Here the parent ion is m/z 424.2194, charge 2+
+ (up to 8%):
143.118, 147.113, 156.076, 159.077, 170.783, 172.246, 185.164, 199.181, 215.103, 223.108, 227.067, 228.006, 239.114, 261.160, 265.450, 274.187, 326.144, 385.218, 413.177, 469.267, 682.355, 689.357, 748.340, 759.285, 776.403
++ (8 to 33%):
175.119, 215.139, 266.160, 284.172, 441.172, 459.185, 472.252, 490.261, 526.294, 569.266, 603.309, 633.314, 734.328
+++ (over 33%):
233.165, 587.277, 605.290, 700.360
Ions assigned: y1 = 147.113 | a2 = 233.165 | internal TH = 239.114 | b2 = 261.160 | y2-H2O = 266.160 | y2 = 284.172 | internal STH = 326.144 | y3 = 385.218 | internal DSTH = 441.172 | y4 = 472.252 | y5-H2O = 569.266 | y5 = 587.277 | y6-H2O = 682.355 | y6 = 700.360
Candidate: FLDSTHK
Confidence: almost certain, 99%
Mods: none
Formula: C38H58N10O12
Monoisotopic mass: 846.4236 Da
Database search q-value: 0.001
Source protein: Unconventional myosin-Ib (MYO1B, O43795)
Position in protein: 906-912
Peptide ends: one end was not made by the enzyme
Stretches of unproven order: none

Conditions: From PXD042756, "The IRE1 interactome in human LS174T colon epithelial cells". The sample material stems from Homo sapiens. Sample details: strain: LS174T; material: colon epithelial cell line. The digesting enzyme was trypsin. Mass spectrometer used: Q Exactive. Processing: isotope clusters collapsed and converted to charge 1; other peaks left as measured.